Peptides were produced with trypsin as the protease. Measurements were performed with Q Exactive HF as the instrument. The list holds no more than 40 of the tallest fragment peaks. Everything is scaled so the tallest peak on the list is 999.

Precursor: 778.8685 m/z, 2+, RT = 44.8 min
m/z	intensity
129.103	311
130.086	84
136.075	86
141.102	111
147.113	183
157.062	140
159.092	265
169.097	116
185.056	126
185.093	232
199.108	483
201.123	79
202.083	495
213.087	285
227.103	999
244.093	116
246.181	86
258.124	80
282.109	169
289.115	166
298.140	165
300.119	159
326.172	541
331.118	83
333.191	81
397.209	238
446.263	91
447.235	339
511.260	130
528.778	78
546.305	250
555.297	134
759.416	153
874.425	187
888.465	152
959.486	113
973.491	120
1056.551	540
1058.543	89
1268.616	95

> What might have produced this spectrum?
- SNSPDPAENVVGGWK [near certain, 99%]

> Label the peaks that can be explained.
ion	m/z
y1	147.11
y2	333.19
y4	447.24
y5	546.31
y7	759.42
y8	888.47
y9	959.49
y10	1056.55
y10++	528.78
y12	1268.62
b2	202.08
b3	289.12
y1-H2O	129.10
y1-NH3	130.09
b2-NH3	185.06
internal-SPD-H2O	282.11
internal-PAE	298.14
internal-SPD	300.12
Imm-W	159.09

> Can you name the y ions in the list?
y1, y2, y4, y5, y7, y8, y9, y10 and y12.

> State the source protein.
Glucan endo-1,3-beta-D-glucosidase 1 (ALT_8678, A0AAN4TEK3, Aspergillus lentulus), residues 890 to 904; the same sequence is also encoded elsewhere (other genes: 1).

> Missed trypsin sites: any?
None.